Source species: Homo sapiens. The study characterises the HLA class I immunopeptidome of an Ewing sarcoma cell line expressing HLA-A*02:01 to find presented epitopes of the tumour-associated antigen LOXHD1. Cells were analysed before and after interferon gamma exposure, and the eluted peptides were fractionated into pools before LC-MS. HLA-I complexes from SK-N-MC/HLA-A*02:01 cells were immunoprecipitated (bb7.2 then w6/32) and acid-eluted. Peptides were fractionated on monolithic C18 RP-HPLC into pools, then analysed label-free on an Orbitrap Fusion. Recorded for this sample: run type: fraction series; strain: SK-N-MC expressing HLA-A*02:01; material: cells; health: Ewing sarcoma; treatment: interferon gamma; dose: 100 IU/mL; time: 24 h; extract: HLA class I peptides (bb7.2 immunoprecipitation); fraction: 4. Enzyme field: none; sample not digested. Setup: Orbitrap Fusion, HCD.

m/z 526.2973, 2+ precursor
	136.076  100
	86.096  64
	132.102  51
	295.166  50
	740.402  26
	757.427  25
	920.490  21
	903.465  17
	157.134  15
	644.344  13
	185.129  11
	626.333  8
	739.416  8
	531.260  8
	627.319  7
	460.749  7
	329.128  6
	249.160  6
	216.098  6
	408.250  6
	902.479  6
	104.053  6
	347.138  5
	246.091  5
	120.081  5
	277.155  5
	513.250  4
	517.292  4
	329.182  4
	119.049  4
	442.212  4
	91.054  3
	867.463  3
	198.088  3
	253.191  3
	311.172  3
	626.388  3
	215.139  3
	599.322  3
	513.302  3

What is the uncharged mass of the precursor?
Take the m/z, subtract 1.00728, multiply what remains by 2, and you get 1050.580 Da.

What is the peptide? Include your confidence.
ALMNTLLYL (0.99)

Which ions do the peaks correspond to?
86.096 (imm(L/I)), 104.053 (imm(M)), 132.102 (y1), 136.076 (imm(Y)), 157.134 (a2), 185.129 (b2), 198.088 (int. NT-H2O), 215.139 (int. TL), 216.098 (int. NT), 246.091 (int. MN), 277.155 (y2-H2O), 295.166 (y2), 311.172 (int. NTL-H2O), 329.128 (int. MNT-H2O), 329.182 (int. NTL), 347.138 (int. MNT), 408.250 (y3), 513.250 (b5-H2O), 517.292 (precursor-H2O^2), 531.260 (b5), 626.333 (b6-H2O), 627.319 (b6-NH3), 644.344 (b6), 739.416 (b7-H2O), 740.402 (b7-NH3), 757.427 (b7), 867.463 (y7), 902.479 (b8-H2O), 903.465 (b8-NH3), 920.490 (b8)

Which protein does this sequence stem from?
Protein O-mannose kinase (POMK, Q9H5K3), residues 28 to 36.

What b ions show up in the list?
b2, b5, b6, b7 and b8.

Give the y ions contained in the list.
y1, y2, y3 and y7.

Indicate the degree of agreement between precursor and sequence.
m/z (calc) = 526.2965; error = +1.6 ppm.